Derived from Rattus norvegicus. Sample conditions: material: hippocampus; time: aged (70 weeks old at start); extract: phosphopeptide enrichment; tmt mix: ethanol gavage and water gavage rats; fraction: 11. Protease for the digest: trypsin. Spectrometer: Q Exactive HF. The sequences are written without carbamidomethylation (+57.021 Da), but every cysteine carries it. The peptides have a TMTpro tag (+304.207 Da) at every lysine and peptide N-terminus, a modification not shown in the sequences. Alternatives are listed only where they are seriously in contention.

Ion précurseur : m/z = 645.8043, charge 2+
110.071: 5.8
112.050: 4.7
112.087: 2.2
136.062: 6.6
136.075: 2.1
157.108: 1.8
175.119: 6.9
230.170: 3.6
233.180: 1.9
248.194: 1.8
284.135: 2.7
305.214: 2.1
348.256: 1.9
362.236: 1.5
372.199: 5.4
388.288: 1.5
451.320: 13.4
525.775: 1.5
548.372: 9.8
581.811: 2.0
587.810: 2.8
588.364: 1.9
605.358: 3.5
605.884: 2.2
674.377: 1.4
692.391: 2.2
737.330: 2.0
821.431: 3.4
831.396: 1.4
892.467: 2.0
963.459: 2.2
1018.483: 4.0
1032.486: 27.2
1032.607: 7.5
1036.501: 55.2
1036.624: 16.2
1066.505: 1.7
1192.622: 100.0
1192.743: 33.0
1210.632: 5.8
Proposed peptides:
#1 GSGVSEAGS(ph)R (probable)
Formula: C42[13C]7H85N14[15N]2O22P; Theoretical neutral mass: 1289.5937 Da; Precursor error: +0.2 ppm; Share of listed intensity explained: 10%; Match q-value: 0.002; Source protein: Shisa family member 6 (Shisa6, A0A8I6AEE6); Organism: Rattus norvegicus; Precursor neutral mass: 1289.594 Da; Order taken from the database: S2-V4, G8-S9
Peaks accounted for: {"Imm-R-NH3": 112.087, "y1-H2O+": 157.108, "y1+": 175.119, "tag ion": 305.214, "b1+": 362.236, "y4-H3PO4+": 372.199, "b4+": 605.358, "b5-H2O+": 674.377, "b5+": 692.391, "b6+": 821.431, "y9-H3PO4+": 831.396, "b7+": 892.467}